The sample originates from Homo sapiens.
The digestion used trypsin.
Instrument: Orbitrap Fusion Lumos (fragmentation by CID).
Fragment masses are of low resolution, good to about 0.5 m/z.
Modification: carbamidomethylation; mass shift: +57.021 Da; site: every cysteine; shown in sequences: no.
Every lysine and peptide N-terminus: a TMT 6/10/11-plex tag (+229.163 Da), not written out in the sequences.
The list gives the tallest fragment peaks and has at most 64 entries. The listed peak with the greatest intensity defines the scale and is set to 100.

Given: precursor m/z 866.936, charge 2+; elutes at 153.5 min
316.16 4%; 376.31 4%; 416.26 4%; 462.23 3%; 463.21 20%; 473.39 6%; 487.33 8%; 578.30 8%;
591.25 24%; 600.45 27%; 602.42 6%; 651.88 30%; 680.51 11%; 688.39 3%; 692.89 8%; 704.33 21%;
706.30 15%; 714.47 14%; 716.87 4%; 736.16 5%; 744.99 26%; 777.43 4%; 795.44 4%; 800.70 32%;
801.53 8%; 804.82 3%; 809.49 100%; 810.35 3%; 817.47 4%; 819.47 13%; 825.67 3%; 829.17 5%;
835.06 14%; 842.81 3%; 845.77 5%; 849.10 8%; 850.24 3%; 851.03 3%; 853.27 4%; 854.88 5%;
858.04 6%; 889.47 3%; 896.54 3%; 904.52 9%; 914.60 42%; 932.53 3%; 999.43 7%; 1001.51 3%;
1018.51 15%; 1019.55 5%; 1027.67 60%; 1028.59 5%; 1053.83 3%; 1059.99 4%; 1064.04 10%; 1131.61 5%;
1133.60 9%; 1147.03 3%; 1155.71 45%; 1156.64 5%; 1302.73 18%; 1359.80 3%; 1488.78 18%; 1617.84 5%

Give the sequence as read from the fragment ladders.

The precursor ion (m/z 866.936, charge 2+) has a neutral mass of 1731.857 Da.

y series (read from the C-terminus; start 19.018, water plus a proton):
y? 578.30: +559.28 = residues not identified by this step
y? 706.30: +128.00 = Q
y? 819.47: +113.17 = L/I
y? 932.53: +113.06 = L/I
y? 1133.60: +201.07 = a gap (could be N + S, in either order)
What remains between the final y ion and the whole peptide (MH+)? 599.26 = residues not identified by this step

Reading from the N-terminal end, the b series starts at a proton (1.007):
b? 416.26: +415.25 = a gap (could be W, or A + D, or E + G, or S + V, after taking off the terminal +229.16, in either order)
b? 487.33: +71.07 = A
b? 600.45: +113.12 = L/I
b? 714.47: +114.02 = N
b? 914.60: +200.13 = a gap (could be A + E, or L/I + S, or T + V, in either order)
b? 1027.67: +113.07 = L/I
b? 1155.71: +128.04 = Q
b? 1302.73: +147.02 = a mass that would fit F, or M(+15.99)
b? 1359.80: +57.07 = G
b? 1488.78: +128.98 = E
b? 1617.84: +129.06 = E
Step from the last b ion to MH+ less water: 97.01 = P

Across the two ladders, b 714.47 to the complement of y 932.53: 86.87 = S

Reading, N- to C-terminus: (415.25 Da)ALNSLLQ(147.02 Da)GEEP (unresolved stretches are given as masses). Leu and Ile weigh the same, so both are written L.

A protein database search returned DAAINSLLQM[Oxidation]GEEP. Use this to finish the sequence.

Gap 415.25 -> [TMT6plex]-DA (415.227)
Gap 147.02 -> M[Oxidation] (147.035)
The peptide's calculated mass is 1731.855 Da.

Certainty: almost certain, 99%
Matched peaks:
  578.30 y5
  706.30 y6
  819.47 y7
  932.53 y8
  1133.60 y10
  416.26 b2
  487.33 b3
  600.45 b4
  714.47 b5
  914.60 b7
  1027.67 b8
  1155.71 b9
  1302.73 b10
  1359.80 b11
  1488.78 b12
  1617.84 b13
  688.39 y6-H2O
  1001.51 y9-H2O
  896.54 b7-H2O
  858.04 p-H2O++
  1028.59 b8 13C
  1156.64 b9 13C